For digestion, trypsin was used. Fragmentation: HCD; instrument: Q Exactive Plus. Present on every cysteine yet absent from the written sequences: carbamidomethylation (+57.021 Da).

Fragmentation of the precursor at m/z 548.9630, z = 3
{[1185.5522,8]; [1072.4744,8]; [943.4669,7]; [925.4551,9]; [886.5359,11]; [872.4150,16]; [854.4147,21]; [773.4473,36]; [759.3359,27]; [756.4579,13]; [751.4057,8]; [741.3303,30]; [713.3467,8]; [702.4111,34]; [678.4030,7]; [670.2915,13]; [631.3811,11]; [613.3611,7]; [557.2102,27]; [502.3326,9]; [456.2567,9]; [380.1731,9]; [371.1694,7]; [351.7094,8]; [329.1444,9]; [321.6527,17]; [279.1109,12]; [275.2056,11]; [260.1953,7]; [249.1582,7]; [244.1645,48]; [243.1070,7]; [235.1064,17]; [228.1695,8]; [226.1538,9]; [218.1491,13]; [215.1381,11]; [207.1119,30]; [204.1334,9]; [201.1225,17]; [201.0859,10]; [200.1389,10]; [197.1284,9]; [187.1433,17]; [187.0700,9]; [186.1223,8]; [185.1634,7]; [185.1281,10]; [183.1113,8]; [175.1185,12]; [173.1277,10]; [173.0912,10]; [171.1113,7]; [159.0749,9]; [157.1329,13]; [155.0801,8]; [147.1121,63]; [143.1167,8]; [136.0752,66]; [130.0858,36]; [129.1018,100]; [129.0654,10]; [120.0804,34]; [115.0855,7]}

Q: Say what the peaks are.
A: 129.1018 y1-H2O+; 130.0858 y1-NH3+; 147.1121 y1+; 275.2056 y2+; 279.1109 b4-H2O++; 329.1444 AQ(+0.98)Q internal; 351.7094 y6++; 371.1694 b6-H2O++; 380.1731 b6++; 502.3326 y4+; 557.2102 b4-H2O+; 631.3811 y5+; 670.2915 b5-H2O+; 678.4030 y12++; 702.4111 y6+; 741.3303 b6-H2O+; 759.3359 b6+; 773.4473 y7+; 854.4147 b7-H2O+; 872.4150 b7+; 886.5359 y8+; 925.4551 b8-H2O+; 943.4669 b8+

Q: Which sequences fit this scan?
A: ECERIALAAQ(+0.98)QVKK 0.95